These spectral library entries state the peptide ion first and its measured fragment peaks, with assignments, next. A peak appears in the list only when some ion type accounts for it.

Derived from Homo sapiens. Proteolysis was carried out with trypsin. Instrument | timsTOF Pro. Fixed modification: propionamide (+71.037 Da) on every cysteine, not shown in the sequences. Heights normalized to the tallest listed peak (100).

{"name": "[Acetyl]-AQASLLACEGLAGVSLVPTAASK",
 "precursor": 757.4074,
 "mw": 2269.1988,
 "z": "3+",
 "moz": [242.117, 313.154, 382.174, 400.187, 495.259, 556.300, 574.320, 598.356, 626.355, 627.356, 673.393, 697.390, 778.400, 786.476, 873.503, 972.562, 1029.585, 1039.477, 1100.621],
 "intensity": [17.52, 14.78, 28.54, 23.78, 26.76, 7.63, 100.00, 9.06, 24.67, 26.17, 26.10, 39.50, 7.75, 18.05, 93.46, 10.49, 32.42, 8.11, 18.71],
 "annotation": ["b2", "b3", "b4-H2O", "b4", "b5-H2O", "y6-H2O", "y6", "y13-H2O++", "b6", "y14-NH3++", "y7", "b7", "y16-H2O++", "y8", "y9", "y10", "y11", "b10-H2O", "y12"]}
Reliability: 99%

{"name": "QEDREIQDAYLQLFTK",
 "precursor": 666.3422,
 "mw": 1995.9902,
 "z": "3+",
 "moz": [377.676, 395.231, 441.211, 441.703, 507.727, 508.317, 512.205, 534.239, 543.246, 615.779, 619.346, 624.779, 625.280, 636.369, 641.257, 658.274, 660.334, 731.453, 736.333, 749.456, 754.337, 771.363, 912.517, 983.559, 997.419, 1014.447, 1068.453, 1085.485, 1098.579],
 "intensity": [15.60, 28.05, 27.71, 14.71, 12.72, 47.12, 14.43, 21.28, 14.77, 15.45, 40.36, 9.58, 9.85, 79.64, 50.29, 10.53, 91.99, 9.58, 14.98, 80.66, 100.00, 42.14, 66.60, 26.68, 23.25, 22.30, 22.71, 36.60, 47.95],
 "annotation": ["b6-NH3++", "y3", "b7-H2O++", "b7-NH3++", "b8++", "y4", "b4-NH3", "b9-H2O++", "b9++", "b10-H2O++", "y5-NH3", "b10++", "b10++ M+1", "y5", "b5-NH3", "b5", "precursor-H2O+++", "y6-H2O", "b12-H2O++", "y6", "b6-NH3", "b6", "y7", "y8", "b8-NH3", "b8", "b9-NH3", "b9", "y9"]}
Reliability: 99%